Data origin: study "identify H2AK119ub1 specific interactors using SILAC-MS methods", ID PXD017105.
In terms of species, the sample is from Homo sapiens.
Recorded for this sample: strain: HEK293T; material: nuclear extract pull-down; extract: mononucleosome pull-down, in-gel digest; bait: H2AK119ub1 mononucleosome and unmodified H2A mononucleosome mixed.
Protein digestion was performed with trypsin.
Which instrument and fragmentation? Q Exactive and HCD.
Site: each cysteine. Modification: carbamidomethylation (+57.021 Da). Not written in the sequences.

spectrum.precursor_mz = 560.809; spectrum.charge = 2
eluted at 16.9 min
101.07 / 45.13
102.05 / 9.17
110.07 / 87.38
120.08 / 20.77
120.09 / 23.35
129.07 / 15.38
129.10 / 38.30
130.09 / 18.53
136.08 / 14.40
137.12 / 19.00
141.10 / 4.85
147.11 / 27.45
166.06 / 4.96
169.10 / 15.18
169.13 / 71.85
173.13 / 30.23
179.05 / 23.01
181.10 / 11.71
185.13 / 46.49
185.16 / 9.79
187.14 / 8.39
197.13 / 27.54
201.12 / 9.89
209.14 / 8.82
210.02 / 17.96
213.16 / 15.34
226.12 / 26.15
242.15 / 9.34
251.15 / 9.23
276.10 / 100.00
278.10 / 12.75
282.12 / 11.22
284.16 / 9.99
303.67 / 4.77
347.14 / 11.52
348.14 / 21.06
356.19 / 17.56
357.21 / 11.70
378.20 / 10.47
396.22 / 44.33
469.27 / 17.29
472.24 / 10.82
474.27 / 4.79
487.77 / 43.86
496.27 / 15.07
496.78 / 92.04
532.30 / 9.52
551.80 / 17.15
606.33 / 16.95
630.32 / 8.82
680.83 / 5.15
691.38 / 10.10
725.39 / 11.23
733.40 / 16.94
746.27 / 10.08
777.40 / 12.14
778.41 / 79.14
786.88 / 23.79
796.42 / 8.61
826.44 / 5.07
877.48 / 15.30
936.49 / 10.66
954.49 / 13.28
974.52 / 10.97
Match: GAPVSFR[Label:13C(6)15N(4)]PGGR[Label:13C(6)15N(4)] (0.99)
Modifications: a heavy SILAC label on R7 and a heavy SILAC label on R11
Share of listed intensity explained: 27%
Bond coverage: 7 of 10
Source protein: Nucleolar MIF4G domain-containing protein 1 (NOM1, Q5C9Z4)
Location: 69-79
Species: Homo sapiens
Neutral mass: 1119.603 Da
Residues whose order the peaks leave open: S5-R7, P8-G9
Ion assignments: y1 = 185.13 | y2 = 242.15 | y4 = 396.22 | y7 = 796.42 | y9++ = 496.78 | y10++ = 532.30 | b2 = 129.07 | b3 = 226.12 | b7 = 725.39 | b10 = 936.49 | y8-H2O = 877.48 | a2 = 101.07 | prec-H2O++ = 551.80 | internal PVS = 284.16 | immonium F = 120.08